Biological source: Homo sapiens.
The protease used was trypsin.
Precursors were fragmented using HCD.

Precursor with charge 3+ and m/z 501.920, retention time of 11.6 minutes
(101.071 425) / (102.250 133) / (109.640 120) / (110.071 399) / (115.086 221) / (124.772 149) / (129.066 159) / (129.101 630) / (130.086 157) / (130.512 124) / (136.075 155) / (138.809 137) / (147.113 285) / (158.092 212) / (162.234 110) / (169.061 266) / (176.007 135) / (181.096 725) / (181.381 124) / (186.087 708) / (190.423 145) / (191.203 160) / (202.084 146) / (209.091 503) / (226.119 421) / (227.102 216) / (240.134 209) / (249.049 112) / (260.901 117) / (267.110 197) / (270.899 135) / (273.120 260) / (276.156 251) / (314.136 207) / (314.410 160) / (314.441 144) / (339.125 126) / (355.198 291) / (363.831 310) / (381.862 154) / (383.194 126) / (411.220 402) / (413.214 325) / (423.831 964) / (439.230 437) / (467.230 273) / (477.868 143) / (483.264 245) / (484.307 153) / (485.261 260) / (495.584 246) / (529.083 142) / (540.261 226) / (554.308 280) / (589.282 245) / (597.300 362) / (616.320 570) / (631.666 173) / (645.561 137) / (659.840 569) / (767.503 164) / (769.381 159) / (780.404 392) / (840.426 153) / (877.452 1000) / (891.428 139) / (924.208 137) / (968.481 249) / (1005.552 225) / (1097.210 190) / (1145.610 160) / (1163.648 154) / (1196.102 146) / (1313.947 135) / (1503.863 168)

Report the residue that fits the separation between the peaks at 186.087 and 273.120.
Difference 87.033, in line with serine (S) (residue mass 87.032).

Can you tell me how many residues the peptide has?
Its length is 15 residues.

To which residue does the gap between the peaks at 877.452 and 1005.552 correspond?
Observed difference: 128.100. Matching residue: lysine (K). Residue mass: 128.095.

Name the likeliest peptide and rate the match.
ANSPEKPPEAGAAHK
Estimated confidence: secure

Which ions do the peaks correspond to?
877.452 = y9 | 186.087 = b2 | 129.101 = y1-H2O | 616.320 = y12++ | 659.840 = y13++ | 439.230 = y9++ | 411.220 = y12+++ | 110.071 = imm. H | 780.404 = y8 | 355.198 = int. PEK | 147.113 = y1 | 554.308 = y6 | 169.061 = b2-NH3 | 273.120 = b3 | 483.264 = y5 | 1005.552 = y10 | 158.092 = a2 | 314.136 = int. SPE | 130.086 = y1-NH3